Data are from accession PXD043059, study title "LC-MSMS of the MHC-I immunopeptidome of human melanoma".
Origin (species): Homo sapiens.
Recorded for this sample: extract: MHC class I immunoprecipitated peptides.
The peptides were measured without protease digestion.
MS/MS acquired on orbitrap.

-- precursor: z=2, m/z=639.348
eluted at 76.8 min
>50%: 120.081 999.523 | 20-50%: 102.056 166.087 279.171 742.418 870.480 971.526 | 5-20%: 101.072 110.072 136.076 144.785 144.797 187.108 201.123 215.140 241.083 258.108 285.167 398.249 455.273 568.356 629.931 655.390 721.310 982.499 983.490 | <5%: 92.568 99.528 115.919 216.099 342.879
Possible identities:
* QRIGLSSQELF (secure)
PTMs: none
Calculated mass: 1276.6776 Da
Explained intensity: 84%
Protein: Protein BTG1 (BTG1, P62324)
Residues: 85-95
Taxon: Homo sapiens
Observed mass: 1276.681 Da
Residues whose order the peaks leave open: Q1-R2
What each peak is: a1 101.072, immonium E 102.056, immonium F 120.081, y1 166.087, internal-LS 201.123, internal-SQ 216.099, internal-QE 258.108, y2 279.171, b2 285.167, b3 398.249, b4 455.273, b5 568.356, b6 655.390, b7 742.418, b8 870.480, a9 971.526, b9-NH3 982.499, b9 999.523